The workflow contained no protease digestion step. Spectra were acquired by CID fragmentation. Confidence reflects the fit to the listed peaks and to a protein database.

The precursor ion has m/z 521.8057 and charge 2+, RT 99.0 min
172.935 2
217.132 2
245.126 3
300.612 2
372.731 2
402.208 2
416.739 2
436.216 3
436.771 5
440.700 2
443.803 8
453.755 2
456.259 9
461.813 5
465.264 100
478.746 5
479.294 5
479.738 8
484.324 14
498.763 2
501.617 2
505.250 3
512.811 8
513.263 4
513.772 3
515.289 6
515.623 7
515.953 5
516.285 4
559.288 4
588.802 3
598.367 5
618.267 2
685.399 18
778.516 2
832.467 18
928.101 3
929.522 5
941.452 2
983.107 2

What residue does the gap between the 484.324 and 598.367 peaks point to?
Observed 114.043, residue mass 114.043, matched to asparagine (N).

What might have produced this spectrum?
IPFSNPRVL
How sure: 0.99

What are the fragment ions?
217.132 is int. PF-28, 245.126 is int. PF, 416.739 is y7(2+), 456.259 is b8(2+), 465.264 is y8(2+), 484.324 is y4, 559.288 is b5, 598.367 is y5, 685.399 is y6, 832.467 is y7, 929.522 is y8

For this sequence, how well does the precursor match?
m/z calculated: 521.8058. Resulting error: -0.3 ppm.